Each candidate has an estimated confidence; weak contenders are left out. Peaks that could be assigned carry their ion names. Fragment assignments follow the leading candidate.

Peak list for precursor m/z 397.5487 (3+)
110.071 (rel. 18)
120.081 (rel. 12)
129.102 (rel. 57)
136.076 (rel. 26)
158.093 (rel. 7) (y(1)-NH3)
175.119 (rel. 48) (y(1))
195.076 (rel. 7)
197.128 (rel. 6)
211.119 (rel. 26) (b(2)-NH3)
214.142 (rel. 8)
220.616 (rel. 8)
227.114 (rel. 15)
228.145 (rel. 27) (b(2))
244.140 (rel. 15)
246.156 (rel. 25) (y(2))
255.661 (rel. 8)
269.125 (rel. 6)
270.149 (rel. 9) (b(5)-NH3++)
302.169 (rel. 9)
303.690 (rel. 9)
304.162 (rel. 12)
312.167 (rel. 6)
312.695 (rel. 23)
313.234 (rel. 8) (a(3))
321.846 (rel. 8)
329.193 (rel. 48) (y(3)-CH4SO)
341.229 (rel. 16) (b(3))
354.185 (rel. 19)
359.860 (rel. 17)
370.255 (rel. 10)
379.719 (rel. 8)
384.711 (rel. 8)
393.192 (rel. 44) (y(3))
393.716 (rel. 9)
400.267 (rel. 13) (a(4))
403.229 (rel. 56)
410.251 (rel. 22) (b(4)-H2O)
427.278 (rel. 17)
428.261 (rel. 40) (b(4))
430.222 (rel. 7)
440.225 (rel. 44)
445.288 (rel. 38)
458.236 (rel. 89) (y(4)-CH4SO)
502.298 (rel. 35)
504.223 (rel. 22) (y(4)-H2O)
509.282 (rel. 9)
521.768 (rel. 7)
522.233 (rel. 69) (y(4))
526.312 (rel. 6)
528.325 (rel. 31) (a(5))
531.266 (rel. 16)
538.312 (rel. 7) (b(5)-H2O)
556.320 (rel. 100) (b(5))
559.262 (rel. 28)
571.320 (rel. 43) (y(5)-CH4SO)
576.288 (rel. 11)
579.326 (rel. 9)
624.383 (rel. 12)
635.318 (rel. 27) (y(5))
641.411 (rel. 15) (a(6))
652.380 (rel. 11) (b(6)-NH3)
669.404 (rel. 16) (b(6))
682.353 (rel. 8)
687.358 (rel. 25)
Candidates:
  ARISQLEM(ox)AR (prob. 99%)
PTMs: oxidation on M8; Molecular formula: C48H87N17O16S; Calculated mass: 1189.6237 Da; Bonds covered: 8 of 9; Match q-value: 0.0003; From protein: Moesin (MSN, P26038); Position in protein: 426-435; Taxon: Homo sapiens; Observed mass: 1189.624 Da; Residues whose order the peaks leave open: A1-R2

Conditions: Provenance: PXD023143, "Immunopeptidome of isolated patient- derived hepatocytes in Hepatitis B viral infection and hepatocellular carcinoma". The sample is from Homo sapiens. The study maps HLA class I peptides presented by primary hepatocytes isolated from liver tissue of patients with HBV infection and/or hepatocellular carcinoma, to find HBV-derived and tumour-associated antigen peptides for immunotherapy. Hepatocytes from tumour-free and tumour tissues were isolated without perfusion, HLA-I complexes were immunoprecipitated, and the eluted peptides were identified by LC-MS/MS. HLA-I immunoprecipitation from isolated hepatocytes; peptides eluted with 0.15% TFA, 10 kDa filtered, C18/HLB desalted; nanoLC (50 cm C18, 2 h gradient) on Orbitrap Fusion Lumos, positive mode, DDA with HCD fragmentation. Sample conditions: extract: HLA-I bound peptides (immunoprecipitation). Undigested sample; no protease applied. Fragmentation was carried out by HCD, with Orbitrap Fusion Lumos as the instrument.